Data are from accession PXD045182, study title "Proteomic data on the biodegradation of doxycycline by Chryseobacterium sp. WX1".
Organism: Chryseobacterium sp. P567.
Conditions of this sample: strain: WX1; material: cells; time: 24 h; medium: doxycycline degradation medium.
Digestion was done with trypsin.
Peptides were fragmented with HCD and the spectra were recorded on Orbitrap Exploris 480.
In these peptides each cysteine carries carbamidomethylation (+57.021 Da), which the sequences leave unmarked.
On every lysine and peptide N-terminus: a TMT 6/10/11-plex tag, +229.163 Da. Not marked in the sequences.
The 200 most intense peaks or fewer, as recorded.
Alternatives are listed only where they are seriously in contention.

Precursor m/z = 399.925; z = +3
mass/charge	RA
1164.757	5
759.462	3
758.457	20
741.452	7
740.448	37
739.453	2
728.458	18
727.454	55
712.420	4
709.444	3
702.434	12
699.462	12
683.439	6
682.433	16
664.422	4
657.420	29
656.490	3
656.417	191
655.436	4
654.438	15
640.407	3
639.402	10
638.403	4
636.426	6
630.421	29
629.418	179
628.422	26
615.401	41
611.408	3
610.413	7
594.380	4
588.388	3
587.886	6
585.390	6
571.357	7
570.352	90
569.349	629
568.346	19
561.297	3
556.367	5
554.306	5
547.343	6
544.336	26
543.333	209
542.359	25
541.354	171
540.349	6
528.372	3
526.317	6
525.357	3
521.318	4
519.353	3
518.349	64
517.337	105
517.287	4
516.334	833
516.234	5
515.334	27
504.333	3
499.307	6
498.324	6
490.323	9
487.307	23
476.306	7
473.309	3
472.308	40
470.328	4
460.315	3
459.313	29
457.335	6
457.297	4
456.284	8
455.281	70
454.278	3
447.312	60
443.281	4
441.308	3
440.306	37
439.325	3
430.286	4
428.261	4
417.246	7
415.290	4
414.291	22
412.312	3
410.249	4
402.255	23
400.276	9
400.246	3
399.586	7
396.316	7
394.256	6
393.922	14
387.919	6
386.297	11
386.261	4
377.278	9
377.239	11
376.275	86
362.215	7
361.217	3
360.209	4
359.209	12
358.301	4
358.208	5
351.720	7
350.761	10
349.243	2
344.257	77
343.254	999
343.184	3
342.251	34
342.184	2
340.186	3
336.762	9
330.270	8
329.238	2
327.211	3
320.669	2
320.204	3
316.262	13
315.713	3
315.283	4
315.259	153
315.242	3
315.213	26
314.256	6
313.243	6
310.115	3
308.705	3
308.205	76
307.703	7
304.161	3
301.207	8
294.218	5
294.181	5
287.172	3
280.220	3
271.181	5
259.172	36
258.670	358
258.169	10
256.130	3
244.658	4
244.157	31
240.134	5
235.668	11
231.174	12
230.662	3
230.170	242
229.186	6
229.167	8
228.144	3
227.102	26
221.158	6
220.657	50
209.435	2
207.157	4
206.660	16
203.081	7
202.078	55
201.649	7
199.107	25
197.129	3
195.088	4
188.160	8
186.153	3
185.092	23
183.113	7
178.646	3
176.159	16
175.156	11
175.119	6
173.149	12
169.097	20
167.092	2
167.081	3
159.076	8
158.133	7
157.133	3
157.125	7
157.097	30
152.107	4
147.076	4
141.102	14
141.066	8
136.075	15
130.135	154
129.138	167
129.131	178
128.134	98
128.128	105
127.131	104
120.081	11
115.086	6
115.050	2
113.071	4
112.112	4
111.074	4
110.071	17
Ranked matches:
1. IPELGT[-18.0106]K (0.90)
Modifications: dehydration on T6; Calculated monoisotopic mass: 1196.7535 Da; Intensity explained: 72%; Bond coverage: 6 of 6; From protein: Pseudouridine synthase (rluF, A0AAD0YZJ3); Observed mass: 1196.753 Da; Order taken from the database: none
Matched peaks:
b1 343.254
y3 516.334
b3 569.349
y3^2 258.670
whole tag 230.170
y4 629.418
tag reporter 129.131
a3 541.354
tag reporter 129.138
tag reporter 130.135
a1 315.259
tag reporter 128.128
y3 iso1 517.337
tag reporter 127.131
tag reporter 128.134
b3 iso1 570.352
y1 376.275
b1 iso1 344.257
b2 440.306
y5-H2O 740.448
y3^2 iso1 259.172
y2 459.313
y4 iso1 630.421
internal PE 227.102
y4^2 315.213
a3 iso1 542.359
internal PE-CO 199.107
y5 758.457
b4 682.433
a4 654.438
parent-H2O^3 393.922
a1 iso1 316.262
whole tag iso1 231.174
y1 iso1 377.278
internal GT[-18.0106] 141.066
b3 iso2 571.357
y5-H2O iso1 741.452
y3-NH3 499.307
parent-H2O^3 iso1 394.256
b4 iso1 683.439
y3-H2O 498.324
y6^2 428.261
a4 iso1 655.436
internal GT[-18.0106]-CO 113.071
b4-H2O 664.422
y5 iso1 759.462
internal PEL 340.186
b2 iso1 441.308
y2 iso1 460.315
a2 412.312
y4-H2O 611.408
b5 739.453